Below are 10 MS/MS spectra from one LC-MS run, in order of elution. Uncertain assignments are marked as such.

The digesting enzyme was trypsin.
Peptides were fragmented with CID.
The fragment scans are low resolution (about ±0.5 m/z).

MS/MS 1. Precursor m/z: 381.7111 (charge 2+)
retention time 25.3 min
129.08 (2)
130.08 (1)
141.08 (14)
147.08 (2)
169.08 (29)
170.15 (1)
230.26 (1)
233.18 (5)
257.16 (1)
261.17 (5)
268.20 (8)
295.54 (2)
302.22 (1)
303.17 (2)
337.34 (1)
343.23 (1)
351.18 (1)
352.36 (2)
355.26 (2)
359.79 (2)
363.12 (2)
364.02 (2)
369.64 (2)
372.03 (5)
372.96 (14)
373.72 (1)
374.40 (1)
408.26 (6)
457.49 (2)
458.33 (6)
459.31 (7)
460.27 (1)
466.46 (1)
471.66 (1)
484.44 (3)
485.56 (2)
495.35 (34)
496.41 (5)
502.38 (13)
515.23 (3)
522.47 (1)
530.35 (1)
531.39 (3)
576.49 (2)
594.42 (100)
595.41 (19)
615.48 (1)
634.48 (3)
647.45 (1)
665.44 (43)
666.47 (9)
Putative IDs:
- PAVSFGGK, very high
Theoretical neutral mass: 761.4072 Da
Matched intensity: 81%
What each peak is:
261.17 y3+
408.26 y4+
495.35 y5+
594.42 y6+
665.44 y7+
169.08 b2+
268.20 b3+
355.26 b4+
502.38 b5+
129.08 y1-H2O+
484.44 b5-H2O+
141.08 a2+
531.39 a6+
372.96 precursor-H2O++
496.41 y5+ isotope
595.41 y6+ isotope
666.47 y7+ isotope

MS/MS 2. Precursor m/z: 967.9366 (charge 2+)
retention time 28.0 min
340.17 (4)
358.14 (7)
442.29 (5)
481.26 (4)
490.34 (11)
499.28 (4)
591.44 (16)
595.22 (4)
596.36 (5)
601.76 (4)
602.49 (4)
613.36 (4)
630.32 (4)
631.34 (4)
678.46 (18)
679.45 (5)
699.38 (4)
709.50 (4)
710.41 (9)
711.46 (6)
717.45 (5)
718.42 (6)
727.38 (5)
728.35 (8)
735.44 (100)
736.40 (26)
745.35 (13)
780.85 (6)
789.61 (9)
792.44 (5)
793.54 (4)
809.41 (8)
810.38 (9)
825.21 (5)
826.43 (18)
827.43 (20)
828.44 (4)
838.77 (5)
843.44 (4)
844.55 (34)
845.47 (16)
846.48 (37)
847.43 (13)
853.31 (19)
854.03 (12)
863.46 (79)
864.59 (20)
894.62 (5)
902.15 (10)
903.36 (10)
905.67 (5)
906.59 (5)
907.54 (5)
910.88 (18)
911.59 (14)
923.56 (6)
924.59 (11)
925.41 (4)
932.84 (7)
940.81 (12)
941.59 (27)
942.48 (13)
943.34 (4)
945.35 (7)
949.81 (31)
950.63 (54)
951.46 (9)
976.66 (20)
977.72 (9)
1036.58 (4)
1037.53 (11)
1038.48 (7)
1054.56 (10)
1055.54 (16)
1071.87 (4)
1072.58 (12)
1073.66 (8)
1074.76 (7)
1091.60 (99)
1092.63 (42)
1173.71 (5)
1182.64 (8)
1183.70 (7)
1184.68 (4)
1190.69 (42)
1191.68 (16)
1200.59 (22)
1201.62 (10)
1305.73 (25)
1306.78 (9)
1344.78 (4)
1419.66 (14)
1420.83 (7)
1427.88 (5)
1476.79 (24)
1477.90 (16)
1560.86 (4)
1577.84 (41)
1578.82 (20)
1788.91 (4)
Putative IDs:
- NN[Deamidated]QTGNDVDIQGSTSQQK, moderate
- N[Deamidated]NQTGNDVDIQGSTSQQK, very low
- NNQ[Deamidated]TGNDVDIQGSTSQQK, very low
What each peak is (top candidate):
490.34 y4+
591.44 y5+
678.46 y6+
735.44 y7+
863.46 y8+
976.66 y9+
1091.60 y10+
1190.69 y11+
1305.73 y12+
1419.66 y13+
710.41 y13++
1476.79 y14+
1577.84 y15+
789.61 y15++
358.14 b3+
630.32 b6+
745.35 b7+
844.55 b8+
1072.58 b10+
1200.59 b11+
1344.78 b13+
1788.91 b17+
718.42 y7-NH3+
846.48 y8-NH3+
1173.71 y11-NH3+
1560.86 y15-NH3+
902.15 y17-H2O++
340.17 b3-H2O+
442.29 b4-NH3+
499.28 b5-NH3+
613.36 b6-NH3+
727.38 b7-H2O+
728.35 b7-NH3+
826.43 b8-H2O+
827.43 b8-NH3+
1054.56 b10-H2O+
1055.54 b10-NH3+
1182.64 b11-H2O+
679.45 y6+ isotope
736.40 y7+ isotope
828.44 b8-NH3+ isotope
847.43 y8-NH3+ isotope
864.59 y8+ isotope
977.72 y9+ isotope
1092.63 y10+ isotope
1191.68 y11+ isotope
1201.62 b11+ isotope
1306.78 y12+ isotope
1420.83 y13+ isotope
1477.90 y14+ isotope
1578.82 y15+ isotope

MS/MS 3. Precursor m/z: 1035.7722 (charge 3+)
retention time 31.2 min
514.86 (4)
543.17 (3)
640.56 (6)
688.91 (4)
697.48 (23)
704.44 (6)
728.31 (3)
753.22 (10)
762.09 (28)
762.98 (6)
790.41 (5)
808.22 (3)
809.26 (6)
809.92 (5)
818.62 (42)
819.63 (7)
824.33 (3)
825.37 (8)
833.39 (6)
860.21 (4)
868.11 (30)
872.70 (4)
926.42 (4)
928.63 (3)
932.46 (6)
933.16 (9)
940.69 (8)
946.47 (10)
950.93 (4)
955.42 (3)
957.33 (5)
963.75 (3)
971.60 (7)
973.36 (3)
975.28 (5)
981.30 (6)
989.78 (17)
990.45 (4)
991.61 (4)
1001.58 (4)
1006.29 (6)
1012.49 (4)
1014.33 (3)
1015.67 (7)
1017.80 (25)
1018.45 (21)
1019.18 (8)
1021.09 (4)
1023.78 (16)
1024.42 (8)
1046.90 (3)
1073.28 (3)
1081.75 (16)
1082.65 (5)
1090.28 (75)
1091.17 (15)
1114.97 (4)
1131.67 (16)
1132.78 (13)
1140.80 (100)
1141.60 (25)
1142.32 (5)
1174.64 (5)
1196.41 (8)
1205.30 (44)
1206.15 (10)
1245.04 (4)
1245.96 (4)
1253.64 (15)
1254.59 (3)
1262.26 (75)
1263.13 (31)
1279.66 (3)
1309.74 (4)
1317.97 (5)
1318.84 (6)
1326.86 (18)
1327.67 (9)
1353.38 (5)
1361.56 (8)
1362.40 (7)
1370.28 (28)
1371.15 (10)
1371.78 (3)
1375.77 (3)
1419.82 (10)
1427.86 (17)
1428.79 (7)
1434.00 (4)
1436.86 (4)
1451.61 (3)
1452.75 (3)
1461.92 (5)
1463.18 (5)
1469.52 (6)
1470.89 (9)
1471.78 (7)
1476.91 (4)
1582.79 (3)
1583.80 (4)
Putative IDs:
- YSDSENETSNNEVLENTDTEENNKNSK at M+1, moderate
- YSDSENETSNN[Deamidated]EVLENTDTEENNKNSK, very low
- YSDSENETSN[Deamidated]NEVLENTDTEENNKNSK, very low
What each peak is (top candidate):
704.44 y6+
833.39 y7+
1279.66 y11+
697.48 y12++
762.09 y13++
818.62 y14++
868.11 y15++
932.46 y16++
989.78 y17++
1090.28 y19++
1140.80 y20++
1205.30 y21++
1262.26 y22++
1326.86 y23++
1427.86 y25++
825.37 b7+
926.42 b8+
1469.52 b13+
1582.79 b14+
1131.67 y20-H2O++
753.22 y13-H2O++ or y13-NH3++
1370.28 y24++ or b24-H2O++
1470.89 b26-H2O++ or y26++
1583.80 b14+ isotope

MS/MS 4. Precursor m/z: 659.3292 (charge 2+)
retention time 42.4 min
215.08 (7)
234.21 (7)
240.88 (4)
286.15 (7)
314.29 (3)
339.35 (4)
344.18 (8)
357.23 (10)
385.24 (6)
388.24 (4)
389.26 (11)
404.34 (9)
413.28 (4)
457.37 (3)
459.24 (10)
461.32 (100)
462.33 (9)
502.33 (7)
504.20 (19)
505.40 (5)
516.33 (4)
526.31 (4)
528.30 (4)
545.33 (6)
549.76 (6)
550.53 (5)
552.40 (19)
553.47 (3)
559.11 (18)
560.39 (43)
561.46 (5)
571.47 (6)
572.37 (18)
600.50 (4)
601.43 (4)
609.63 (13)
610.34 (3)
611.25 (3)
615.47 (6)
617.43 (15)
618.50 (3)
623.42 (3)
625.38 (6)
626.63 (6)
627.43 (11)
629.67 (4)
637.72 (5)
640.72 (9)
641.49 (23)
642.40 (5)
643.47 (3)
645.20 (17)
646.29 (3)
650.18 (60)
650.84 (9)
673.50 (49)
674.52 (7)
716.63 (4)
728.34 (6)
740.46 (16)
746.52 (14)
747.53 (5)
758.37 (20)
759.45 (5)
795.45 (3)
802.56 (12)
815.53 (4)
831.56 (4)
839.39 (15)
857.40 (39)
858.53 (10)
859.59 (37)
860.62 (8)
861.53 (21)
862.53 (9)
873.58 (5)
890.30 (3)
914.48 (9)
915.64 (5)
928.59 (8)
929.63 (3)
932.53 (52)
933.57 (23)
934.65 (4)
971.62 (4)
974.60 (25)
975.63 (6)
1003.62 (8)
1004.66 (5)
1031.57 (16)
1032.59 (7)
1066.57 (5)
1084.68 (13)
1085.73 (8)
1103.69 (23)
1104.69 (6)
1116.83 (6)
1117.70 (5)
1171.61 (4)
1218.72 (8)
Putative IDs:
- VDEN[Deamidated]GELVGGISK, very high
Theoretical neutral mass: 1316.6460 Da
Matched intensity: 56%
What each peak is:
234.21 y2+
404.34 y4+
461.32 y5+
560.39 y6+
673.50 y7+
802.56 y8+
859.59 y9+
974.60 y10+
1103.69 y11+
552.40 y11++
1218.72 y12+
215.08 b2+
344.18 b3+
459.24 b4+
516.33 b5+
645.20 b6+
758.37 b7+
857.40 b8+
914.48 b9+
971.62 b10+
1084.68 b11+
1171.61 b12+
740.46 b7-H2O+
839.39 b8-H2O+
1066.57 b11-H2O+
650.18 precursor-H2O++
462.33 y5+ isotope
561.46 y6+ isotope
646.29 b6+ isotope
674.52 y7+ isotope
759.45 b7+ isotope
858.53 b8+ isotope
860.62 y9+ isotope
915.64 b9+ isotope
975.63 y10+ isotope
1085.73 b11+ isotope
1104.69 y11+ isotope

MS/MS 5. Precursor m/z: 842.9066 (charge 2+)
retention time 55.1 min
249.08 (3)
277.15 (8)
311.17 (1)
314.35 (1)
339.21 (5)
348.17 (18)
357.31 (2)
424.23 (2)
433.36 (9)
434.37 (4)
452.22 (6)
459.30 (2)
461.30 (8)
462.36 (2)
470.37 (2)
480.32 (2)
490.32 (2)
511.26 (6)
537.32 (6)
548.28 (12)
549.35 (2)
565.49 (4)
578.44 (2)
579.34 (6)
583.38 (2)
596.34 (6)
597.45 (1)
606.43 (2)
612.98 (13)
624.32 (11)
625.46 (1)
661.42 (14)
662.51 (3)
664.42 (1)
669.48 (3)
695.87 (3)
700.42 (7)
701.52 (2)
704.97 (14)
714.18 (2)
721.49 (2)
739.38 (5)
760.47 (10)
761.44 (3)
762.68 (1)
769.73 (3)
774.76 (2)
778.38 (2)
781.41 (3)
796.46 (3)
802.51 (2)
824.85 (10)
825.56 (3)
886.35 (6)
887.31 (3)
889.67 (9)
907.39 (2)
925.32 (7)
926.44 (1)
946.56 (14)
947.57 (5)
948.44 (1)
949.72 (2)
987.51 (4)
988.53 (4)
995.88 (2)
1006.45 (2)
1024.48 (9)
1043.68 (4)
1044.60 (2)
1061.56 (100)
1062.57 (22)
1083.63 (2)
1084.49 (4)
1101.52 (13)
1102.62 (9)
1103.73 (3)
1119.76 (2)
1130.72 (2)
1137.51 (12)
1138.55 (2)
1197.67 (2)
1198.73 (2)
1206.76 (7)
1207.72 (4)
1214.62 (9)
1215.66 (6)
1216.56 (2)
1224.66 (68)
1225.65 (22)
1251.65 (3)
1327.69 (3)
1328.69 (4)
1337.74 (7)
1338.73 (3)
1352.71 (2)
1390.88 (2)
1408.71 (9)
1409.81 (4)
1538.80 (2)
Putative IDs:
- FEALYN[Deamidated]GEVINTGEK, very high
Theoretical neutral mass: 1683.7992 Da
Matched intensity: 69%
What each peak is:
548.28 y5+
661.42 y6+
760.47 y7+
889.67 y8+
946.56 y9+
1061.56 y10+
1224.66 y11+
612.98 y11++
1337.74 y12+
669.48 y12++
1408.71 y13+
704.97 y13++
277.15 b2+
348.17 b3+
461.30 b4+
624.32 b5+
739.38 b6+
796.46 b7+
925.32 b8+
1024.48 b9+
1137.51 b10+
1251.65 b11+
1352.71 b12+
606.43 b5-H2O+
721.49 b6-H2O+
778.38 b7-H2O+
907.39 b8-H2O+
1006.45 b9-H2O+
249.08 a2+
433.36 a4+
596.34 a5+
462.36 b4+ isotope
549.35 y5+ isotope
625.46 b5+ isotope
662.51 y6+ isotope
761.44 y7+ isotope
926.44 b8+ isotope
947.57 y9+ isotope
1062.57 y10+ isotope
1138.55 b10+ isotope
1225.65 y11+ isotope
1338.73 y12+ isotope

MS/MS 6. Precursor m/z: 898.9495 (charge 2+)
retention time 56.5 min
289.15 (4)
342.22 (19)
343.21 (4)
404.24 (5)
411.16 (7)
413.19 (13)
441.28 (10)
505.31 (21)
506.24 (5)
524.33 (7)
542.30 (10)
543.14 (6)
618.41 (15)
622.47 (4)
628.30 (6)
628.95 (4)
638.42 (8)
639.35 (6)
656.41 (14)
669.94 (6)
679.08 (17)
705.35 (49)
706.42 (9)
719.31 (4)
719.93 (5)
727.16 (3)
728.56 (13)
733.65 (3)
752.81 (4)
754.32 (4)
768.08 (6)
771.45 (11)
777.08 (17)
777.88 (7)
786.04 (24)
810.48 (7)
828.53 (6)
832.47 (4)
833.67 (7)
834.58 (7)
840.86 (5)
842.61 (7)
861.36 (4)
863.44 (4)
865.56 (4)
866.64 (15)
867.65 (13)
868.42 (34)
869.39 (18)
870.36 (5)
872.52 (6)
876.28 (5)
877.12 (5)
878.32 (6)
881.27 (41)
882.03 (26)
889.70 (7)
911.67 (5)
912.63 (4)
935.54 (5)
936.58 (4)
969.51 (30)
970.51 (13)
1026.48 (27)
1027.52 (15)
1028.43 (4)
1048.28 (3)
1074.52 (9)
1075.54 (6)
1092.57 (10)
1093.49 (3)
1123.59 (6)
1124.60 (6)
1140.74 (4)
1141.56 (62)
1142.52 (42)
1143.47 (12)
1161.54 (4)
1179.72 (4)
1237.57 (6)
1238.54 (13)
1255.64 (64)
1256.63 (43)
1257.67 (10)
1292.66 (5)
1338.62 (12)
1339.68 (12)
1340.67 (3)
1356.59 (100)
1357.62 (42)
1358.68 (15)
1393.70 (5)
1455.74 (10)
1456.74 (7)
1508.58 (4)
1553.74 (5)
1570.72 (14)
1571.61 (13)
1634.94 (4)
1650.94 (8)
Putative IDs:
- IIDVTNN[Deamidated]GTYSLTDAAK, very high
Theoretical neutral mass: 1795.8840 Da
Matched intensity: 73%
What each peak is:
289.15 y3+
404.24 y4+
505.31 y5+
618.41 y6+
705.35 y7+
868.42 y8+
969.51 y9+
1026.48 y10+
1141.56 y11+
1255.64 y12+
1356.59 y13+
679.08 y13++
1455.74 y14+
728.56 y14++
1570.72 y15+
786.04 y15++
842.61 y16++
342.22 b3+
441.28 b4+
542.30 b5+
656.41 b6+
771.45 b7+
828.53 b8+
1092.57 b10+
1179.72 b11+
1292.66 b12+
1393.70 b13+
1508.58 b14+
1650.94 b16+
1123.59 y11-H2O+
1237.57 y12-H2O+
1238.54 y12-NH3+
1338.62 y13-H2O+
1553.74 y15-NH3+
777.08 y15-H2O++
524.33 b5-H2O+
638.42 b6-H2O+
754.32 b7-NH3+
810.48 b8-H2O+
1074.52 b10-H2O+
1161.54 b11-H2O+
506.24 y5+ isotope
706.42 y7+ isotope
869.39 y8+ isotope
970.51 y9+ isotope
1027.52 y10+ isotope
1093.49 b10+ isotope
1142.52 y11+ isotope
1256.63 y12+ isotope
1339.68 y13-H2O+ isotope
1357.62 y13+ isotope
1456.74 y14+ isotope
1571.61 y15+ isotope

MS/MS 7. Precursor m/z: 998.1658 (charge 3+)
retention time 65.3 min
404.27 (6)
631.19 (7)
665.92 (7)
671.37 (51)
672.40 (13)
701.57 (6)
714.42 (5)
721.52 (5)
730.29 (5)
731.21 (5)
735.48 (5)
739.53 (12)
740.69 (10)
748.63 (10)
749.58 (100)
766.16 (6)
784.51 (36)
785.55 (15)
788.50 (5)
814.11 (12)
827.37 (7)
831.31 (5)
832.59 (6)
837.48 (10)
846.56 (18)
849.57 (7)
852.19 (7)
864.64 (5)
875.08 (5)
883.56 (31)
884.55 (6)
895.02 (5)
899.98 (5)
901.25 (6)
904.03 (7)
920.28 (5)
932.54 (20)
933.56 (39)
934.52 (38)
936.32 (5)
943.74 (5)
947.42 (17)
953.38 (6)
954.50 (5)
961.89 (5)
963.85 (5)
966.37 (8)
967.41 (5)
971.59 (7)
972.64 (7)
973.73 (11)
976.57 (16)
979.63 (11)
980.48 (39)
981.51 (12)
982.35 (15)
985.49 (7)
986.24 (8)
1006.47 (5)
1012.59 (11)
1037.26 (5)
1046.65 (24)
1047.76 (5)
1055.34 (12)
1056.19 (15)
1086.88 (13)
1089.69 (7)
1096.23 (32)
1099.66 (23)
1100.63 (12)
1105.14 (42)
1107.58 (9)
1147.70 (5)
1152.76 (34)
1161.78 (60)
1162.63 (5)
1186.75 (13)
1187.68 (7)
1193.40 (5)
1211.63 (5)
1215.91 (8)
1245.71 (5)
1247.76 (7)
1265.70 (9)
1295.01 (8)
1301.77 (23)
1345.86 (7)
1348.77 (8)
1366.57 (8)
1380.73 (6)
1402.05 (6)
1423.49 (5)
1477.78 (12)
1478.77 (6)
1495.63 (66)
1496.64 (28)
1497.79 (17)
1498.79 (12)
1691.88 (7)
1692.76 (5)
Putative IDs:
- DIQTYHTFTGTTEPVN[Deamidated]SSEVIPAVTGVK, high
Theoretical neutral mass: 2991.4713 Da
Matched intensity: 57%
What each peak is:
404.27 y4+
671.37 y7+
784.51 y8+
883.56 y9+
1012.59 y10+
1099.66 y11+
1301.77 y13+
749.58 y15++
814.11 y16++
864.64 y17++
1006.47 b8+
1107.58 b9+
1265.70 b11+
1366.57 b12+
1495.63 b13+
748.63 b13++
1691.88 b15+
846.56 b15++
904.03 b16++
947.42 b17++
1055.34 b19++
1105.14 b20++
1161.78 b21++
1245.71 b23++
1345.86 b25++
837.48 b15-H2O++
1046.65 b19-H2O++
1096.23 b20-H2O++
1152.76 b21-H2O++
1186.75 y12+ or y23++
672.40 y7+ isotope
785.55 y8+ isotope
884.55 y9+ isotope
1100.63 y11+ isotope
1496.64 b13+ isotope
1692.76 b15+ isotope

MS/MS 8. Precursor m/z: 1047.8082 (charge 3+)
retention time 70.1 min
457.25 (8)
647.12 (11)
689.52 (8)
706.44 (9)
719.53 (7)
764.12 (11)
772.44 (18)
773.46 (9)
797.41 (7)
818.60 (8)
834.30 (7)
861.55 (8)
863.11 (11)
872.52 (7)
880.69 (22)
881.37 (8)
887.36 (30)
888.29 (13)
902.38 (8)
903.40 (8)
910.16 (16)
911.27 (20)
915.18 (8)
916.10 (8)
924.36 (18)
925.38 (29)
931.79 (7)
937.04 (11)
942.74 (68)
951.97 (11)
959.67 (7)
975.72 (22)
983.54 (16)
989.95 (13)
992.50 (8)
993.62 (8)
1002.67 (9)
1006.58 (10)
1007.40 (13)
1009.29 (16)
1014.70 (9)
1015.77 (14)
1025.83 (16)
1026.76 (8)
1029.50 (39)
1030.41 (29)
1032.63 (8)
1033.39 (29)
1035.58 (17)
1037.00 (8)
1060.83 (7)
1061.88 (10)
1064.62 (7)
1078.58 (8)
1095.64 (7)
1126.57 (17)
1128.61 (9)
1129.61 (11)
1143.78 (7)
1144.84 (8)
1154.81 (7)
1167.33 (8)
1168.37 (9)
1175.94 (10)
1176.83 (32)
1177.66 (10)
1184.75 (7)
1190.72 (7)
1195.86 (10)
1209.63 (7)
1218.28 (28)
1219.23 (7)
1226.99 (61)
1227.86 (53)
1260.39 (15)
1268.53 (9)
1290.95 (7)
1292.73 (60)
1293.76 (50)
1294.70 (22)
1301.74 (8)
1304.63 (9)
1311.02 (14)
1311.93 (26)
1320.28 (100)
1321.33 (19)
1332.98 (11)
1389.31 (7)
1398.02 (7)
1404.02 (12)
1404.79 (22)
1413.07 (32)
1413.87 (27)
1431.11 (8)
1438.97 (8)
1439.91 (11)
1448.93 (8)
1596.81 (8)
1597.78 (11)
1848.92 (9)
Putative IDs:
- DTVWWTTEGYKN[Deamidated]DNHPMTEETWATVK at M+1, low
- DTVWWTTEGYKNDNHPMTEETWATVK at M+2, very low
- DTVWWTTEGYKNDN[Deamidated]HPMTEETWATVK at M+1, very low
What each peak is (top candidate):
834.30 y7+
1064.62 y9+
1292.73 y11+
772.44 y13++
887.36 y15++
1033.39 y17++
1061.88 y18++
1176.83 y20++
1226.99 y21++
818.60 y21+++
1320.28 y22++
880.69 y22+++
1413.07 y23++
942.74 y23+++
975.72 y24+++
1009.29 y25+++
1597.78 b13+
1848.92 b15+
925.38 b15++
872.52 b7-H2O+
1209.63 b20-H2O++
1293.76 y11+ isotope

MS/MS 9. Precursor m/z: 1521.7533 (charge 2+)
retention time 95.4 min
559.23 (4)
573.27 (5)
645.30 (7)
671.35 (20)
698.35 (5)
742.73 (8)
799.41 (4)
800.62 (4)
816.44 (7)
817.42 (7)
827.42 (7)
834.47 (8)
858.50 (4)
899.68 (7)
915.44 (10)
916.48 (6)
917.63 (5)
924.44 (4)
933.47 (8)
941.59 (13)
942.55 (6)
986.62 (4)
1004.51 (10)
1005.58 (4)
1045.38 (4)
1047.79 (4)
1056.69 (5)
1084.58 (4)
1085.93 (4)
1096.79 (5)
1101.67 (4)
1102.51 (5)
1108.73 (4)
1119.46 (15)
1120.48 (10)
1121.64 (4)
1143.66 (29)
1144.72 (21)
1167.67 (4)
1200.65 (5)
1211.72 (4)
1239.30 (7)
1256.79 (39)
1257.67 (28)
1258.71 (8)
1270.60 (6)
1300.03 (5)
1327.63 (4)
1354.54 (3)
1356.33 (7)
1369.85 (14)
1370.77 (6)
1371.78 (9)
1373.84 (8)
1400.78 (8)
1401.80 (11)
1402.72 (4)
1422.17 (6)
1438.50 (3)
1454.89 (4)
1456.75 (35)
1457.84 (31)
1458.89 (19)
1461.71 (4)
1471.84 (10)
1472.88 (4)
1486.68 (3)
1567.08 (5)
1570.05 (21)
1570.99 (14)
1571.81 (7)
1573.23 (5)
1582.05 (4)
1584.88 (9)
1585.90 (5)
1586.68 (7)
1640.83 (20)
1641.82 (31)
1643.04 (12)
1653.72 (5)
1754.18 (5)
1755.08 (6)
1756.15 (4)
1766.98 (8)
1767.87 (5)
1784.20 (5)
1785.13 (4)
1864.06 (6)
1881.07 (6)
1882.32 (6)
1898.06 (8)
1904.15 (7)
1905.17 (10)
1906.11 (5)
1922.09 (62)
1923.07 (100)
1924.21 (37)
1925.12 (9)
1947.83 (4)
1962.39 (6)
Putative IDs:
- SLENFDGAVADPALALSILSDNGVFFETK at M+2, low
- SLENFDGAVADPALALSILSDN[Deamidated]GVFFETK at M+1, low
What each peak is (top candidate):
671.35 y5+
827.42 y7+
941.59 y8+
1056.69 y9+
1143.66 y10+
1256.79 y11+
1369.85 y12+
1456.75 y13+
1570.05 y14+
1640.83 y15+
1922.09 y18+
834.47 b8+
933.47 b9+
1004.51 b10+
1119.46 b11+
1400.78 b14+
1471.84 b15+
1584.88 b16+
1898.06 b19+
924.44 y8-NH3+
1904.15 y18-H2O+
1905.17 y18-NH3+
573.27 b5-H2O+
816.44 b8-H2O+
817.42 b8-NH3+
915.44 b9-H2O+
986.62 b10-H2O+
1101.67 b11-H2O+
1102.51 b11-NH3+
1270.60 b13-NH3+
1454.89 b15-NH3+
1766.98 b18-H2O+
1881.07 b19-NH3+
942.55 y8+ isotope
1005.58 b10+ isotope
1120.48 b11+ isotope
1144.72 y10+ isotope
1257.67 y11+ isotope
1370.77 y12+ isotope
1457.84 y13+ isotope
1472.88 b15+ isotope
1570.99 y14+ isotope
1585.90 b16+ isotope
1906.11 y18-NH3+ isotope

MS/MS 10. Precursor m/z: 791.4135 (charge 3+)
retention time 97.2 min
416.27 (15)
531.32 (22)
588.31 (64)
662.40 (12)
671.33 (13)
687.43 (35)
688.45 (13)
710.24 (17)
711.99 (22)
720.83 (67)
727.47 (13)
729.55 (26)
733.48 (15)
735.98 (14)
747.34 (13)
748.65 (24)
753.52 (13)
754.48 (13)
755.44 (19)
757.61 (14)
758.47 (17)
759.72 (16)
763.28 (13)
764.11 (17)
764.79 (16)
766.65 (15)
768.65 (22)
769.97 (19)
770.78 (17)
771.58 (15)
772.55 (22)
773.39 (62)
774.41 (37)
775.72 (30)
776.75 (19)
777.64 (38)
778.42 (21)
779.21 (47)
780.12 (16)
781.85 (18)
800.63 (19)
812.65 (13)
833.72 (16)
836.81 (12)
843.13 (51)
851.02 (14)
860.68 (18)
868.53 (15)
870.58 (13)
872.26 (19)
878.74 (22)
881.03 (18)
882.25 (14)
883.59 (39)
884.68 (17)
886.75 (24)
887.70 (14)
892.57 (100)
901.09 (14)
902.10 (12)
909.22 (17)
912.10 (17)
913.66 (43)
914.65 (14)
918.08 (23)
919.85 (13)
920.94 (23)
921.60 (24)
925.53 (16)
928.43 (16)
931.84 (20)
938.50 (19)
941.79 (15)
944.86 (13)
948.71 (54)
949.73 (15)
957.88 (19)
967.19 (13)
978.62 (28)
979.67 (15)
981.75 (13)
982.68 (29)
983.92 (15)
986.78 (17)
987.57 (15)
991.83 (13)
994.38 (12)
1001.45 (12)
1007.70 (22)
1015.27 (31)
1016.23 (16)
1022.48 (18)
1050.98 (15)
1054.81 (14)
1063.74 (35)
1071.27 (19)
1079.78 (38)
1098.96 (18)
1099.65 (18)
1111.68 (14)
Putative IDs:
- HYSAAIEQAETGTVILVGDGIAR at M+1, very high
Theoretical neutral mass: 2370.2179 Da
Matched intensity: 22%
What each peak is:
416.27 y4+
531.32 y5+
588.31 y6+
687.43 y7+
913.66 y9+
843.13 b16++
892.57 b17++
978.62 b19++
1063.74 b21++
777.64 b15-H2O++
800.63 y8+ or y16++
688.45 y7+ isotope
914.65 y9+ isotope